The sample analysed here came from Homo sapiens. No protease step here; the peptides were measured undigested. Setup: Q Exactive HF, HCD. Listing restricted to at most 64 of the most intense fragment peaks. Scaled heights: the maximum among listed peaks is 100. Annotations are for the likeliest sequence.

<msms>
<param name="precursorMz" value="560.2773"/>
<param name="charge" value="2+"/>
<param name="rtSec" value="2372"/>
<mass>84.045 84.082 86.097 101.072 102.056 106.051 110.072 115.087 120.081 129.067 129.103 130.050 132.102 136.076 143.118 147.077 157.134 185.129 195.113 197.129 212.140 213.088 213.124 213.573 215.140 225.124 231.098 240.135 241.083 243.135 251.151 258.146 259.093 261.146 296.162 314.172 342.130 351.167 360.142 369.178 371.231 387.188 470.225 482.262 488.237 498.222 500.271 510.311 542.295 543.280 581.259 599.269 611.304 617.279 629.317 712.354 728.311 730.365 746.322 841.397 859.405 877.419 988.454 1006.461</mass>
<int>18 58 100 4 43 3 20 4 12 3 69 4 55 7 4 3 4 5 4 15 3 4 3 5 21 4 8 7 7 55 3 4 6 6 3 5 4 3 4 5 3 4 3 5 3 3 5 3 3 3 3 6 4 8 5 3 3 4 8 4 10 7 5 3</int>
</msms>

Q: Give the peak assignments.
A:
ion	m/z
y1	132.102
y2	261.146
y7	877.419
y8	1006.461
b2	243.135
b3	371.231
b4	500.271
b5	629.317
b6	730.365
b7	859.405
b8	988.454
b2-18	225.124
b4-18	482.262
b5-18	611.304
b6-18	712.354
b7-18	841.397
a2	215.140
int ET-18	213.088
int ET	231.098
int EK-18	240.135
int EE-18	241.083
int EK	258.146
int EE	259.093
int EET-18	342.130
int EET	360.142
int EKE-18	369.178
int EKE	387.188
int KEET	488.237
E-18 immonium	84.045
K-17 immonium	84.082
L/I immonium	86.097
E immonium	102.056

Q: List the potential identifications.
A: {"LEKEETEEL": "very strong, 99%"}

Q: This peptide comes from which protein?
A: X-ray repair cross-complementing protein 6 (XRCC6, P12956), residues 329 to 337.

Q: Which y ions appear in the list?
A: y1, y2, y7 and y8.

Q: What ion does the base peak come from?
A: The peak at m/z 86.097 belongs to L/I immonium, i.e. the immonium ion of leucine or isoleucine.

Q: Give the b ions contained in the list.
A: b2, b3, b4, b5, b6, b7 and b8.